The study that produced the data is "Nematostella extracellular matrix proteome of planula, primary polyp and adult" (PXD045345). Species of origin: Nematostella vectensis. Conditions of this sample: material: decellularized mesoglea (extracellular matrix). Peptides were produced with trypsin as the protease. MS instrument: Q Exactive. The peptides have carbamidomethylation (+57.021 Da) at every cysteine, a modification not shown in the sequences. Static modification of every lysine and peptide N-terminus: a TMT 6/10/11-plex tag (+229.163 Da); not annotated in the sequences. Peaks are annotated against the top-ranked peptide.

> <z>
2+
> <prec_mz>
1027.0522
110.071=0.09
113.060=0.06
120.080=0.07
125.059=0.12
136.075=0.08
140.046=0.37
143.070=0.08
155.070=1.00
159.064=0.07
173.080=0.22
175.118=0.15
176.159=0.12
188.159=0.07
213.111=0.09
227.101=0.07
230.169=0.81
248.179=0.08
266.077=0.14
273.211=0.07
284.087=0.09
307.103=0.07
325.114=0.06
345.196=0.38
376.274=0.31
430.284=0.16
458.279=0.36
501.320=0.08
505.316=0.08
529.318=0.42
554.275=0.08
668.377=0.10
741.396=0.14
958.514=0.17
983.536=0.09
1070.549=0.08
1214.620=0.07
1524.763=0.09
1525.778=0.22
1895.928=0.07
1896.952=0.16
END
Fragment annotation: 136.075 = imm Y | 230.169 = cleaved tag | 345.196 = b1 | 376.274 = y1 | 430.284 = a2 | 458.279 = b2 | 501.320 = a3 | 505.316 = y2 | 529.318 = b3 | 668.377 = y3 | 741.396 = b5 | 983.536 = y6 | 1070.549 = b8 | 1524.763 = y11
Best candidate: DLAPDVTEAMLYEK [0.99]
Calculated monoisotopic mass: 2052.0855 Da
Intensity explained: 45%
Backbone bonds with an ion: 8 of 13